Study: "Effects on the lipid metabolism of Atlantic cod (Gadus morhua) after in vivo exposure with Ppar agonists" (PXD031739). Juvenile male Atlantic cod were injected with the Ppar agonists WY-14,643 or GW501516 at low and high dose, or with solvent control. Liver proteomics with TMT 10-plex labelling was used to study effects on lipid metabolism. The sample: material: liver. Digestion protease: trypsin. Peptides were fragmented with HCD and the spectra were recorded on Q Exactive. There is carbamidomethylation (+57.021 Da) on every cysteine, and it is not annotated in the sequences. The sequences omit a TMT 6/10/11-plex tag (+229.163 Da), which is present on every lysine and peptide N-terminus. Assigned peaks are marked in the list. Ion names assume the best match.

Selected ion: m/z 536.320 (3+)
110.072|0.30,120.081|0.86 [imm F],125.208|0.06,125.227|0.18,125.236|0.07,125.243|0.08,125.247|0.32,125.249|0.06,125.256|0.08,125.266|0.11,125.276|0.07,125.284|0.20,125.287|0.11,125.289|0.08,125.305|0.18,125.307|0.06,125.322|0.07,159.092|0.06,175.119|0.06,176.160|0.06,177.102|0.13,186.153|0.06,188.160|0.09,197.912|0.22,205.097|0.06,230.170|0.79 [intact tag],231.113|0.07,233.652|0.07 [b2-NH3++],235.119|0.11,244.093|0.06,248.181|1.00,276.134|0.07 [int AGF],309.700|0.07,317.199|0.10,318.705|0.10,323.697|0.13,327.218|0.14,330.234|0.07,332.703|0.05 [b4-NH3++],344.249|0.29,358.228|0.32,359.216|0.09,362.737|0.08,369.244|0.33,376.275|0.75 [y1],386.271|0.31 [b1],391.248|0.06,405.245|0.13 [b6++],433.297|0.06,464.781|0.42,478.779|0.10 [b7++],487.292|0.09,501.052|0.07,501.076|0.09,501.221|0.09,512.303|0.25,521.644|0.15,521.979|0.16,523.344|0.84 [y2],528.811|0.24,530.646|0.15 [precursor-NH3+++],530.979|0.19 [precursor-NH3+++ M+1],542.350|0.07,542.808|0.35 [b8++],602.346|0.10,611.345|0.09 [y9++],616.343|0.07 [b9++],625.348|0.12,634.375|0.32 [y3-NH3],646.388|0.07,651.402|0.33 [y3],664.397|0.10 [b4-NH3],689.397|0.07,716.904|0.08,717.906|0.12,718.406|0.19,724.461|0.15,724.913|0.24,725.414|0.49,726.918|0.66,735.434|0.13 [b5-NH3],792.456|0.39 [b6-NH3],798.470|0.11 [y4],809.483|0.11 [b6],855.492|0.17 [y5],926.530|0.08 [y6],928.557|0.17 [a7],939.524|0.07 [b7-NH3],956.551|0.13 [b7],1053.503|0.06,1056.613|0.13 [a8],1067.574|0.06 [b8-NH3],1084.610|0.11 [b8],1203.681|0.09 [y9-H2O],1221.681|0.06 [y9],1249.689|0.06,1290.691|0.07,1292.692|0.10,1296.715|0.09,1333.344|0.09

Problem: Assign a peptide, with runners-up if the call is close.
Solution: RPPTAGFQFK
Est. probability: 99%

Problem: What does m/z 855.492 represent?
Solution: The peak at m/z 855.492 is y5: the last 5 residues (GFQFK), charge 1+.

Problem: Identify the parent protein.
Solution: Myosin IB (myo1b, A0A8C5F3P7), residues 563 to 572.

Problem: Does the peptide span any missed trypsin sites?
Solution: None present.